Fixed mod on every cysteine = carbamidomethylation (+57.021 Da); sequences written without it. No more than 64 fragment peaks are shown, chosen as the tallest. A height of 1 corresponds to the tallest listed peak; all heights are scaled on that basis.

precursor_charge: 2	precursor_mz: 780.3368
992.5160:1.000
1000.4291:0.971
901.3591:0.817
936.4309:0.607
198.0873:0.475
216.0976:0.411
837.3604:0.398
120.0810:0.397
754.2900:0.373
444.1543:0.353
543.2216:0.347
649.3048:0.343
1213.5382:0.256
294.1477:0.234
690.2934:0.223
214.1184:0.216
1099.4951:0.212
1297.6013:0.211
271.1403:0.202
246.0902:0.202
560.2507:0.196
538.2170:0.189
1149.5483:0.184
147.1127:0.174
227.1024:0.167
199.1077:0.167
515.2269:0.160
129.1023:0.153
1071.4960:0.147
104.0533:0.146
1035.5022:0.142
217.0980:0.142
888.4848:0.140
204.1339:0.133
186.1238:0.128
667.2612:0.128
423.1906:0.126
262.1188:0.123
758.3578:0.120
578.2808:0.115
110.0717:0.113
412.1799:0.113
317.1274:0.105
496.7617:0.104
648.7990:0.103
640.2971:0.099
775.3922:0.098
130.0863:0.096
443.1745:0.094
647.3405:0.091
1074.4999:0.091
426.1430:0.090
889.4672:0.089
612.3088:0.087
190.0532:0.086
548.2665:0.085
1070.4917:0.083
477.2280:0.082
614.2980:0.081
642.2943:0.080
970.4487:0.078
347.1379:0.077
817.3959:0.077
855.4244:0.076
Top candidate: GSAMNVVFSEDEM(+15.99)K
Estimated probability: 0.99
Monoisotopic mass: 1558.6643 Da
Explained intensity: 63%
Backbone bonds with an ion: 11 of 13
Protein: Carbamoyl-phosphate synthase [ammonia], mitochondrial (CPS1, P31327)
Location: 1136-1149
Protein's organism: Homo sapiens
Neutral mass: 1558.659 Da
Annotated peaks: 104.0533: M immonium, 120.0810: F immonium, 129.1023: y1-H2O, 130.0863: y1-NH3, 147.1127: y1, 186.1238: internal NV-CO, 198.0873: b3-H2O, 214.1184: internal NV, 216.0976: b3, 246.0902: internal MN, 294.1477: y2, 317.1274: internal AMN, 347.1379: b4, 423.1906: y3, 443.1745: b5-H2O, 444.1543: b5-NH3, 538.2170: y4, 543.2216: b6-NH3, 560.2507: b6, 642.2943: b7-NH3, 667.2612: y5, 690.2934: y6-CH4SO, 754.2900: y6, 837.3604: y7-CH4SO, 901.3591: y7, 936.4309: y8-CH4SO, 1000.4291: y8, 1035.5022: y9-CH4SO, 1099.4951: y9, 1149.5483: y10-CH4SO, 1213.5382: y10

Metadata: The sample originates from Homo sapiens. Note that fragmentation was by HCD.